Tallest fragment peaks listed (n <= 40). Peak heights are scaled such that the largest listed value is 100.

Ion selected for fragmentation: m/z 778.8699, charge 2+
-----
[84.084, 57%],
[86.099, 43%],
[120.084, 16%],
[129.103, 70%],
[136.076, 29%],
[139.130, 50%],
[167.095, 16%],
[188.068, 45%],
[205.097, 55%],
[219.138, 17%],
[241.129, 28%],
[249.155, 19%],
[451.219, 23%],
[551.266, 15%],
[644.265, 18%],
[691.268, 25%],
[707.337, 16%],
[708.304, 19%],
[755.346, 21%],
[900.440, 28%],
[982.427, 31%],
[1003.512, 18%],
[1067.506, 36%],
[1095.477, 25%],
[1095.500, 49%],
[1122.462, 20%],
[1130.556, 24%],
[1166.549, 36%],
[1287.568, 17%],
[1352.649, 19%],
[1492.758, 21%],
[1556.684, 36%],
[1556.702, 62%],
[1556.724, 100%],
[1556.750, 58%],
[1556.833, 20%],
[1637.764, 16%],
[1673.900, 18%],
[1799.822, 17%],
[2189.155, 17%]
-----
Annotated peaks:
ion	m/z
y1	205.097
b8	1095.500
b7	982.427
immonium Y	136.076
b5	691.268
b11	1352.649
Call: REM[+15.9949]EEKYIVSAW (probable, 90%)
Modifications: oxidation on M3
Elemental formula: C69H105N17O22S
Precursor error: -5.7 ppm
Share of listed intensity explained: 17%
Bond coverage: 4 of 11
Protein match: Protein Hook homolog 3 (HOOK3, Q86VS8)
Location: 658-669

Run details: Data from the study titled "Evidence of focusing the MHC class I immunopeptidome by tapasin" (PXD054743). Taxon: Homo sapiens. Conditions of this sample: strain: LCL 721.220; material: B-lymphoblast cell line; genotype: HLA-B*44:02 with tapasin; extract: MHC class I immunoaffinity purified peptides, acid eluted; fraction: 2. The peptides were measured without protease digestion. Measured on TripleTOF 5600.